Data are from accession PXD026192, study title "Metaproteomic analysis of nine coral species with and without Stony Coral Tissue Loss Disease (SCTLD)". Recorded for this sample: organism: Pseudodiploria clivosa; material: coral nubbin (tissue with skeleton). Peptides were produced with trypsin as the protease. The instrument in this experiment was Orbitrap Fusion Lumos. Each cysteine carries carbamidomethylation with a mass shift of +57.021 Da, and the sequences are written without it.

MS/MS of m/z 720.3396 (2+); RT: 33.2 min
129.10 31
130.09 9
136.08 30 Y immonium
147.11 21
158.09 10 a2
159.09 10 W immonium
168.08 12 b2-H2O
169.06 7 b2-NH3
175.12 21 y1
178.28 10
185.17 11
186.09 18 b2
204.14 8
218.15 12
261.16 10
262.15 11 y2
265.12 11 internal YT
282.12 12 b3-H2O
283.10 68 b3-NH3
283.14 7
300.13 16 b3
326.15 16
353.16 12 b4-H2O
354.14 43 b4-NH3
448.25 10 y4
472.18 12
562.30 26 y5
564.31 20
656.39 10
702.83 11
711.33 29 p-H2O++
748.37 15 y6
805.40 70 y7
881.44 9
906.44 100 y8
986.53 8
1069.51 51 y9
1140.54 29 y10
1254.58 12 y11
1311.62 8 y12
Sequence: QGNAYTGWNSVSR, 99%
Mods: none; Monoisotopic mass: 1438.6589 Da; Mass error: +4.0 ppm; Intensity explained: 76%; Backbone bonds with an ion: 11 of 12; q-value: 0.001; Order not shown by the fragments: S10-V11